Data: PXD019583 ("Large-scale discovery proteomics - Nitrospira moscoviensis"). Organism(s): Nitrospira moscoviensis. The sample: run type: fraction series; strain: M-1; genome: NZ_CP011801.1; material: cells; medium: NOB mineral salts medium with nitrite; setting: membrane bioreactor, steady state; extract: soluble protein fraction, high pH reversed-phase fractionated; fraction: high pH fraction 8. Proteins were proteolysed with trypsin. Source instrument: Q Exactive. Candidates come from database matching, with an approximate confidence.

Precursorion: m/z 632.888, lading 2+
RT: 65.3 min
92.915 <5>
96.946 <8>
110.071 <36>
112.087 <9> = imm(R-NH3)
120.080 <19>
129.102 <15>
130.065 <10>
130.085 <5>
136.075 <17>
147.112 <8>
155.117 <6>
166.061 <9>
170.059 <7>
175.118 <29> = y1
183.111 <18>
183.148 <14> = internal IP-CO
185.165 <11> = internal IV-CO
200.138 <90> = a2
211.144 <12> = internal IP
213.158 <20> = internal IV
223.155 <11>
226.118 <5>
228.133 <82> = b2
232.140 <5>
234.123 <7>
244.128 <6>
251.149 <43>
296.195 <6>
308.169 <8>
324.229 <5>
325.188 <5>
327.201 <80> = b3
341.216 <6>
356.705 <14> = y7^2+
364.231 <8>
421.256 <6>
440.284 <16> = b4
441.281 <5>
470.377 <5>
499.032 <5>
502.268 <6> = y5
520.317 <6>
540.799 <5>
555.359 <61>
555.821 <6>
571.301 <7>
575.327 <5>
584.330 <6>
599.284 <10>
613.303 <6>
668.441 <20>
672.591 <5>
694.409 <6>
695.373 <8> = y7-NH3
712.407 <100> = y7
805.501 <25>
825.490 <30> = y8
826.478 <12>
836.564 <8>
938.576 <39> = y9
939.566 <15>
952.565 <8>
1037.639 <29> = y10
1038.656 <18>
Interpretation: NIVIIPIGGVNR
Match confidence: 99%
Mods: none
Molecular formula: C57H101N17O15
Theoretical neutral mass: 1263.7663 Da
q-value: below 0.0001
Protein match: Putative amino acid permease YdaO (ydaO, A0A0K2GGT7)
Position in protein: 473-484
Species: Nitrospira moscoviensis
Measured neutral mass: 1263.761 Da
Order taken from the database: N1-I2, P6-I7, G8-N11